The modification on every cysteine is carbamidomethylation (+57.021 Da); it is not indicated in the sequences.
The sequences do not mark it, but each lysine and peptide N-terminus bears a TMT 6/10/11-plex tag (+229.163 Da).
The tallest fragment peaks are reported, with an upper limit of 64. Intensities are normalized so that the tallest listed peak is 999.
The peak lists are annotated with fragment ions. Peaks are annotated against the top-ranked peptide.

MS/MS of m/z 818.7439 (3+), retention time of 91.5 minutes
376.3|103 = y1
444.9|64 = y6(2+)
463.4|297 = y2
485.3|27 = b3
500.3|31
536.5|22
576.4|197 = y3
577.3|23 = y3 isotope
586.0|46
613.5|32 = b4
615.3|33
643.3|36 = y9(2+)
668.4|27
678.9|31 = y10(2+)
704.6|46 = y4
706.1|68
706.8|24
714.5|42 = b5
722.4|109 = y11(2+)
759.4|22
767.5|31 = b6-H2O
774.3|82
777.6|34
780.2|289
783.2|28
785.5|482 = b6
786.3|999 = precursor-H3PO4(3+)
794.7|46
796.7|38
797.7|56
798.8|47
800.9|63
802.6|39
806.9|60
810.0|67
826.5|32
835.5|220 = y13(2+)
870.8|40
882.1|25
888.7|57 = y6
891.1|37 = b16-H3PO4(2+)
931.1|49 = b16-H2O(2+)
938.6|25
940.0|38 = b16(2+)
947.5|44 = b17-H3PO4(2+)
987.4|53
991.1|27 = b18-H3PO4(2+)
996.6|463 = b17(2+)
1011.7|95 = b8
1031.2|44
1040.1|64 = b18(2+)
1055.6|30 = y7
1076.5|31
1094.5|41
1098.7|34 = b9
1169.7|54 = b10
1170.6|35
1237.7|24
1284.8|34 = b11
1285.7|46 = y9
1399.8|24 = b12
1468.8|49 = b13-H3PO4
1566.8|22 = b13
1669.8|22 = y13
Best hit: AALQTAPESADDS(ph)PSQLSK
P(correct): 0.99
Modifications: phosphorylation on S13; Molecular formula: C95[13C]8H171N24[15N]2O40P; Bonds covered: 14 of 18; Protein match: Forkhead box protein O3 (FOXO3, O43524); Order not shown by the fragments: A1-L3, P7-E8, P14-S15

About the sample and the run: The sample comes from Homo sapiens. Conditions of this sample: run type: fraction series; strain: Jurkat; material: cells; health: T-cell acute lymphoblastic leukemia cell line; time: 4 hours; tmt channels: vehicle (DMSO) x3, ALV1 1 µM, ALV2 1 µM; fraction: 20. The digestion used trypsin. Acquisition: CID on Orbitrap Fusion Lumos. Fragment masses are of low resolution, good to about 0.5 m/z.